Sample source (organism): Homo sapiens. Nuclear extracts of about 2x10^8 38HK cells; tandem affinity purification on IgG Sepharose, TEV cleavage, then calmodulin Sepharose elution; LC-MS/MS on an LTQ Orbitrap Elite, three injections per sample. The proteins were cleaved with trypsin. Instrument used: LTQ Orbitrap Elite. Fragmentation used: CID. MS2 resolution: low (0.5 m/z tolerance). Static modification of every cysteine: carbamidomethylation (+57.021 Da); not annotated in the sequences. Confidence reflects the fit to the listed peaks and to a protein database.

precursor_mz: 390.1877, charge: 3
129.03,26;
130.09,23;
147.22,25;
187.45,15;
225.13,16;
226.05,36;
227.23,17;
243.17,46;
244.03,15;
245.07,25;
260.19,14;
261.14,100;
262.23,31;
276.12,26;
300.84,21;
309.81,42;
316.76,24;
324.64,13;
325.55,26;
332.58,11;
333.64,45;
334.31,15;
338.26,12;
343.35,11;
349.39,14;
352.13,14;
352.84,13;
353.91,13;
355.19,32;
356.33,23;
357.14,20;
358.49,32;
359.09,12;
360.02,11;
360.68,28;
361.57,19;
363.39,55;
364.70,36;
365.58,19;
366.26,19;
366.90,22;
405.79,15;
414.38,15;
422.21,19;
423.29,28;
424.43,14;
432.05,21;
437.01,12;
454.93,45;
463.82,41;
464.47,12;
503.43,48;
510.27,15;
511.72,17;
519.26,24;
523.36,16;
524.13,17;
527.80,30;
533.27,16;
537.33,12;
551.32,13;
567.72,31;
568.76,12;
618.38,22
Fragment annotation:
147.22	y(1)
261.14	y(2)
503.43	y(4)
618.38	y(5)
309.81	y(5)^2+
422.21	b(3)
551.32	b(4)
333.64	b(5)^2+
454.93	b(7)^2+
Proposed sequence: (carb)-SKYEDEINK (85%)
Mods: carbamylation on the N-terminus | Share of listed intensity explained: 24% | Bond coverage: 5 of 8 | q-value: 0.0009 | Organism: Homo sapiens | Order taken from the database: S1-Y3, E6-I7